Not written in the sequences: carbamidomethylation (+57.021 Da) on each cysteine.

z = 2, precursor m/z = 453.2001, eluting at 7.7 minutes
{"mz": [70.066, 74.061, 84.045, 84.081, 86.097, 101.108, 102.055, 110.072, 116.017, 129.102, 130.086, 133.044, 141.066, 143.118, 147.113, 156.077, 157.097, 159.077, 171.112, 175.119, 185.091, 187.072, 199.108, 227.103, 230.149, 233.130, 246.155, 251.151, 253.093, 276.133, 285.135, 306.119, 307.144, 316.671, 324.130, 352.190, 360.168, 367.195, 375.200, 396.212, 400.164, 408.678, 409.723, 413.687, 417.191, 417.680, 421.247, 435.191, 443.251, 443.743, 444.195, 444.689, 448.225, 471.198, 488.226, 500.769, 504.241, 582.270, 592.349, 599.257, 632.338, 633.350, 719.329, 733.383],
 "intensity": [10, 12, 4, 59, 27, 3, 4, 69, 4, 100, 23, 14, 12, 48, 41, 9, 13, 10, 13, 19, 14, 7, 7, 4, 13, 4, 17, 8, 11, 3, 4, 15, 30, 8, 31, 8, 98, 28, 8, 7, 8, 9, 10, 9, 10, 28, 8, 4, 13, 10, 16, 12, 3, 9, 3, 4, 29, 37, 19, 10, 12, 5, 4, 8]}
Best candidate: ADHFQCK
Probability correct: 0.99
Mods: only the fixed ones | Precursor error: -0.5 ppm | Backbone bonds with an ion: 6 of 6 | Protein: Enteropeptidase (TMPRSS15, P98073) | Location: 645-651 | Residues whose order the peaks leave open: none
What each peak is:
immonium Q-NH3	84.045
immonium K-NH3	84.081
immonium K	101.108
immonium H	110.072
y1-H2O	129.102
y1-NH3	130.086
immonium C(cam)	133.044
y1	147.113
a2	159.077
b2	187.072
internal DH	253.093
internal FQ	276.133
internal HF	285.135
b3-H2O	306.119
y2	307.144
b3	324.130
y5++	360.168
internal DHF	400.164
y6-H2O++	408.678
y3-H2O	417.191
y6++	417.680
parent-H2O++	444.195
parent-NH3++	444.689
b4	471.198
y4	582.270
b5	599.257
y5	719.329

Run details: The proteins were cleaved with trypsin.